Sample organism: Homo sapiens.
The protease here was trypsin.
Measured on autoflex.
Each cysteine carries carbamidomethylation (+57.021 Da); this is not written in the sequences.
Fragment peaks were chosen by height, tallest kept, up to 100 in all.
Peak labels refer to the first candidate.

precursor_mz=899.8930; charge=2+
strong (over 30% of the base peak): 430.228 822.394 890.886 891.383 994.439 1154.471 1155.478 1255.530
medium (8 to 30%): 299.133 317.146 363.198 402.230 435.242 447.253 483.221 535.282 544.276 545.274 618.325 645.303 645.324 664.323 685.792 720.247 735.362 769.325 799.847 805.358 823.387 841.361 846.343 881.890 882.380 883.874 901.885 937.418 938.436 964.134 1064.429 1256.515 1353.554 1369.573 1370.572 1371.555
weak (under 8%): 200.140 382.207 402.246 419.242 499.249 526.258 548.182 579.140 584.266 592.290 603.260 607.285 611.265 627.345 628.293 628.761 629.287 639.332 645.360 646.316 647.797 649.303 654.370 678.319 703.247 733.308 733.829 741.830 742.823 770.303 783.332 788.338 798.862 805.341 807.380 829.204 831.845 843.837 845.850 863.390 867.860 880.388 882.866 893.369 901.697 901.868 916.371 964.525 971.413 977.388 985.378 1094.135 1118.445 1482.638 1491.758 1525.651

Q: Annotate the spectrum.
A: 363.198 (y3), 535.282 (y5), 664.323 (y6), 735.362 (y7), 822.394 (y8), 937.418 (y9), 994.439 (y10), 1154.471 (y11), 1255.530 (y12), 1369.573 (y13), 1482.638 (y14), 741.830 (y14^2), 798.862 (y15^2), 317.146 (b3), 430.228 (b4), 544.276 (b5), 645.324 (b6), 805.358 (b7), 977.388 (b9), 1064.429 (b10), 646.316 (y6-18), 733.308 (y14-17^2), 299.133 (b3-18), 526.258 (b5-18), 628.293 (b6-17), 788.338 (b7-17), 1118.445 (b11-17), 890.886 (precursor-18^2), 891.383 (precursor-17^2), 1155.478 (y11 13C), 1370.572 (y13 13C)

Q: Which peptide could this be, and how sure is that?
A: TTNLNTCGDSAETASTR
Est. probability: 99%

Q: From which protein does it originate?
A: Pantetheinase (VNN1, O95497), residues 405 to 421.

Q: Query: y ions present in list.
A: y3, y5, y6, y7, y8, y9, y10, y11, y12, y13, y14 and y15.

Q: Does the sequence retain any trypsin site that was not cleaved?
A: The peptide contains none.